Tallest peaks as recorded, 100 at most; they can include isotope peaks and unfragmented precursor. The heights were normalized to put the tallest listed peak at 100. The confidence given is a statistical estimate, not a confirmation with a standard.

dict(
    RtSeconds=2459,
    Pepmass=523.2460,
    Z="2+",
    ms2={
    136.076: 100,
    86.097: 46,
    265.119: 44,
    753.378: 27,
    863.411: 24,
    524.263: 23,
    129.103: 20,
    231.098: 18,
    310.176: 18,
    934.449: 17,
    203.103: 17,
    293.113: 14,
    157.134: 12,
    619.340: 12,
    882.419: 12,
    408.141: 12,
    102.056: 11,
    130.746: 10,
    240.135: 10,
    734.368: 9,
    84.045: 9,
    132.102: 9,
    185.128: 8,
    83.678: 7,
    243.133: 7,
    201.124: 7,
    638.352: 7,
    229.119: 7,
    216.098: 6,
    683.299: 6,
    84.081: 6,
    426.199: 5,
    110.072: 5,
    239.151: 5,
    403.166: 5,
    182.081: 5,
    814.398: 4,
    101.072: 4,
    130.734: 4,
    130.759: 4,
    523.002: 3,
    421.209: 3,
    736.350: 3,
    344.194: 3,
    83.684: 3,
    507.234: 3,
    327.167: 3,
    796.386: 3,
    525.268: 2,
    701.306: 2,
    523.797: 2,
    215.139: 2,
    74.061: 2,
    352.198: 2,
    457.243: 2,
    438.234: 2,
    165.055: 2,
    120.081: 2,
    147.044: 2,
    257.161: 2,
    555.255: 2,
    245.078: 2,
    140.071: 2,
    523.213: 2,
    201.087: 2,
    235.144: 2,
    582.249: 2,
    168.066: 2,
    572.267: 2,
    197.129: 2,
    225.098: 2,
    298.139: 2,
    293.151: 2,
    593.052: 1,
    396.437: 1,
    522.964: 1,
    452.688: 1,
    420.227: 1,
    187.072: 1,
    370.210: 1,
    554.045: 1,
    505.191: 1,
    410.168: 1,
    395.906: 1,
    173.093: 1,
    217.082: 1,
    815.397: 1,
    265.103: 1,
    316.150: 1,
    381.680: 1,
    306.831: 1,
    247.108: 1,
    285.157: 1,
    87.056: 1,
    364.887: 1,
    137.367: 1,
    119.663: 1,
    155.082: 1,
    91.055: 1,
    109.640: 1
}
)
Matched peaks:
182.08: y_1 +Y
310.18: y_2 +K
438.23: y_3 +Q
638.35: y_5 +LS
753.38: y_6 +D
882.42: y_7 +E
293.11: b_2 +YE
408.14: b_3 +D
293.15: y_2-NH3
420.23: y_3-H2O
421.21: y_3-NH3
736.35: y_6-NH3
265.12: a_2
201.12: int LS
216.10: int SQ
217.08: int ED-CO
229.12: int DL
245.08: int ED
257.16: int QK
298.14: int DLS-H2O
316.15: int DLS
344.19: int SQK
84.05: immonium E-H2O
84.08: immonium K-NH3
86.10: immonium L/I
101.07: immonium Q
102.06: immonium E
136.08: immonium Y
Top candidate: YEDLSQKY
Confidence in the match: near certain
Formula: C47H68N10O17 | Calculated monoisotopic mass: 1044.4764 Da | Precursor mass error: +1.0 ppm | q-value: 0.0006

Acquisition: The sample was taken from Homo sapiens. Sample details: material: lung tumor tissue; clinical group: non-small cell lung carcinoma; extract: MHC class I immunoprecipitation (W6/32), eluted peptides. The workflow contained no protease digestion step. MS used: orbitrap.